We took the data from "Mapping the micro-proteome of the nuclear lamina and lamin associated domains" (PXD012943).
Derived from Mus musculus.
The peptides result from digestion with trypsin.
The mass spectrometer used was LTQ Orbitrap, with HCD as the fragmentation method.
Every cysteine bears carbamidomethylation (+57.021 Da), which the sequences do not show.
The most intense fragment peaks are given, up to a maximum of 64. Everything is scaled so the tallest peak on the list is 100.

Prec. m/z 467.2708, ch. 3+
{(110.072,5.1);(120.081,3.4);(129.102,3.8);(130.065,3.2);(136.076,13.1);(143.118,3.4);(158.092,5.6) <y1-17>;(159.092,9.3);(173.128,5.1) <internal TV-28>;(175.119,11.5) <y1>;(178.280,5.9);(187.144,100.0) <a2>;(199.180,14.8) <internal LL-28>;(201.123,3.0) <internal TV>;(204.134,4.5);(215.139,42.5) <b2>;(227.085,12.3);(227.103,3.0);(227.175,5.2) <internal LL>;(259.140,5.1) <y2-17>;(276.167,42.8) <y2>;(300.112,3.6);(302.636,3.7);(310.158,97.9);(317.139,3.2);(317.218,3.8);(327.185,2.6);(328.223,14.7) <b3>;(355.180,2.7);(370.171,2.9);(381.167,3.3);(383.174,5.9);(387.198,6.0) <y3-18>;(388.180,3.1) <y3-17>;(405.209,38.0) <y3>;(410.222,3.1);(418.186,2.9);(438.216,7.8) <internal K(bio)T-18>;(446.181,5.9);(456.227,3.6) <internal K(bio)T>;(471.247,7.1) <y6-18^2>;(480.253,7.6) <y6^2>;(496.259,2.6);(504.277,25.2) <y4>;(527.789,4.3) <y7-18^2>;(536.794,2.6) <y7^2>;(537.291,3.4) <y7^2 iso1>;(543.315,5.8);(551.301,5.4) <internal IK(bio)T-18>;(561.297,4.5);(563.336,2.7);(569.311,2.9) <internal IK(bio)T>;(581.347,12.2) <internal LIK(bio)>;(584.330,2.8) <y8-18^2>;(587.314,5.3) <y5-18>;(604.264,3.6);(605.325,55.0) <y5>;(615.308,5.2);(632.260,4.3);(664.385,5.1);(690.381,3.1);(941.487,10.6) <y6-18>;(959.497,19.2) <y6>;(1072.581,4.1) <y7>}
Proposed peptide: TLLIK(bio)TVETR 0.90
Molecular formula: C62H110N16O18S; Calculated mass: 1398.7905 Da; Share of listed intensity explained: 66%; Bond coverage: 8 of 9; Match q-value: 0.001; From protein: Vimentin (Vim, P20152); Location: 441-450; Organism: Mus musculus; Measured neutral mass: 1398.791 Da